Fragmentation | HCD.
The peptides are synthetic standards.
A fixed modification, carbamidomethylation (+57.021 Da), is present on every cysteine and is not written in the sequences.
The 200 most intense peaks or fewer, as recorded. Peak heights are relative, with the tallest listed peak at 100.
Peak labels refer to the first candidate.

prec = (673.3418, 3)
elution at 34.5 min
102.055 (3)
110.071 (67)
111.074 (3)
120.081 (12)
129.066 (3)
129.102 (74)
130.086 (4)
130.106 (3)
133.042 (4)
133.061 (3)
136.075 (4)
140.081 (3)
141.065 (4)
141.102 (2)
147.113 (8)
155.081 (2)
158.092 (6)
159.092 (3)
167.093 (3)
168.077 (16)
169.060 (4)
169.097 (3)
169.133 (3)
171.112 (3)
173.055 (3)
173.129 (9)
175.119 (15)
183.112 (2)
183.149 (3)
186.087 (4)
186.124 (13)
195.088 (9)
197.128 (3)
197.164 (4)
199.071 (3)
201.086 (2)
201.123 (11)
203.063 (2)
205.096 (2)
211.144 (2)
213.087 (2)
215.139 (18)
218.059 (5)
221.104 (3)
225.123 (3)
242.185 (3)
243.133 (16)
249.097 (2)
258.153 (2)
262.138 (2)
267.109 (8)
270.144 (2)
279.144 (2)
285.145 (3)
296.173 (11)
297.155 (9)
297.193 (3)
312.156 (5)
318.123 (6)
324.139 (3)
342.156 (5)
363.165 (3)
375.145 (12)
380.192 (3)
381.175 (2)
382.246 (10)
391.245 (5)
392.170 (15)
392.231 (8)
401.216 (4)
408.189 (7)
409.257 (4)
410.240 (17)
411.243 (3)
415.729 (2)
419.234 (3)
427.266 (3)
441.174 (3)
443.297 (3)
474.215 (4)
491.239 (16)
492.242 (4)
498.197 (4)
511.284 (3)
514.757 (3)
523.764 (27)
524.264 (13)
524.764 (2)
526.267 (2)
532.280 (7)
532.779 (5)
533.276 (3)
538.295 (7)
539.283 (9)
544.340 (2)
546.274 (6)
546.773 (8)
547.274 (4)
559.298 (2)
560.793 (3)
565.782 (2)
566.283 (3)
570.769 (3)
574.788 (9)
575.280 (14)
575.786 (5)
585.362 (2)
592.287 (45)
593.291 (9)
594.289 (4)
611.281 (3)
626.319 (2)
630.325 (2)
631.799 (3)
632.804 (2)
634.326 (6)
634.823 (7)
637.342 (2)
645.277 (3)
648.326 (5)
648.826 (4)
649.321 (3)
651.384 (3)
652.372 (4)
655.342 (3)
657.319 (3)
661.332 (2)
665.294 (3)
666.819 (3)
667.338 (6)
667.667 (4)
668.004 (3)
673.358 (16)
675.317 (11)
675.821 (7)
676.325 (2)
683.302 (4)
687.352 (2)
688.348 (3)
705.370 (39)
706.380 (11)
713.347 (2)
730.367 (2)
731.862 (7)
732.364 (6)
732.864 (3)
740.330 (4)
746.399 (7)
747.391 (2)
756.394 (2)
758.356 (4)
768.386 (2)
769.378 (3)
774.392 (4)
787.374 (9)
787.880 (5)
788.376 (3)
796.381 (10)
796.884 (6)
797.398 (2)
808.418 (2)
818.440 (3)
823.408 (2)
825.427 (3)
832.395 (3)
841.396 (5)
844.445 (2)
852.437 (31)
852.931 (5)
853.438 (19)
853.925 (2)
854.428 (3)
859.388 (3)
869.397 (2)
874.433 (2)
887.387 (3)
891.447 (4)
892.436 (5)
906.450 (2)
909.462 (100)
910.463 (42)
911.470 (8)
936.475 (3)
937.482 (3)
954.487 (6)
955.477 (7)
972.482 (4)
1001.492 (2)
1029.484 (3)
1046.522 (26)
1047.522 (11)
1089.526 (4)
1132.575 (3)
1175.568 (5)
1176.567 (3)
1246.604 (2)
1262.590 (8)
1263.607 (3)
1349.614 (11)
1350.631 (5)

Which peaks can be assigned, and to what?
* 175.119 = y1
* 168.077 = y2++
* 392.170 = y3
* 491.239 = y4
* 592.287 = y5
* 705.370 = y6
* 852.437 = y7
* 909.462 = y8
* 1046.522 = y9
* 523.764 = y9++
* 1175.568 = y10
* 1262.590 = y11
* 631.799 = y11++
* 1349.614 = y12
* 675.317 = y12++
* 731.862 = y13++
* 796.381 = y14++
* 186.087 = b2
* 427.266 = b4
* 657.319 = b12++
* 318.123 = y2-NH3
* 375.145 = y3-NH3
* 474.215 = y4-NH3
* 687.352 = y6-H2O
* 688.348 = y6-NH3
* 891.447 = y8-H2O
* 892.436 = y8-NH3
* 1029.484 = y9-NH3
* 514.757 = y9-H2O++
* 787.374 = y14-H2O++
* 936.475 = y17-H2O++
* 169.060 = b2-NH3
* 296.173 = b3-H2O
* 297.155 = b3-NH3
* 409.257 = b4-H2O
* 410.240 = b4-NH3
* 538.295 = b5-H2O
* 539.283 = b5-NH3
* 270.144 = b5-NH3++
* 651.384 = b6-H2O
* 652.372 = b6-NH3
* 954.487 = b9-H2O
* 955.477 = b9-NH3
* 546.274 = b10-H2O++
* 546.773 = b10-NH3++
* 574.788 = b11-H2O++
* 575.280 = b11-NH3++
* 648.326 = b12-H2O++
* 158.092 = a2
* 667.338 = precursor-H2O+++
* 167.093 = internal HG-CO
* 173.129 = internal LS-CO
* 183.112 = internal LS-H2O
* 186.124 = internal GK
* 195.088 = internal HG
* 197.128 = internal LT-H2O
* 201.123 = internal LS
* 205.096 = internal GF
* 215.139 = internal LT
* 218.059 = internal GC
* 225.123 = internal IE-H2O
* 242.185 = internal KI
* 243.133 = internal IE
* 249.097 = internal EH-H2O
* 267.109 = internal EH
* 342.156 = internal HGF
* 441.174 = internal SSEH
* 102.055 = Imm-E
* 110.071 = Imm-H
* 120.081 = Imm-F
* 133.042 = Imm-C(cam)
* 111.074 = Imm-H iso1
* 411.243 = b4-NH3 iso1
* 492.242 = y4 iso1
* 524.264 = y9++ iso1
* 524.764 = y9++ iso2
* 547.274 = b10-NH3++ iso1
* 575.786 = b11-NH3++ iso1
* 593.291 = y5 iso1
* 594.289 = y5 iso2
* 648.826 = b12-H2O++ iso1
* 667.667 = precursor-H2O+++ iso1
* 668.004 = precursor-H2O+++ iso2
* 675.821 = y12++ iso1
* 676.325 = y12++ iso2
* 706.380 = y6 iso1
* 732.364 = y13++ iso1
* 732.864 = y13++ iso2
* 787.880 = y14-H2O++ iso1
* 788.376 = y14-H2O++ iso2
* 796.884 = y14++ iso1
* 853.438 = y7 iso1
* 910.463 = y8 iso1
* 911.470 = y8 iso2
* 1047.522 = y9 iso1
* 1176.567 = y10 iso1

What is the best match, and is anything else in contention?
QGKIELSSEHGFLTVGCR, 99%

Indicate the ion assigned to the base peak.
The peak at m/z 909.462 is assigned to y8, which represents the last 8 residues (GFLTVGCR), charge 1+.

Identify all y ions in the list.
y1, y2, y3, y4, y5, y6, y7, y8, y9, y10, y11, y12, y13 and y14.

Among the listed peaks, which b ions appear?
b2, b4 and b12.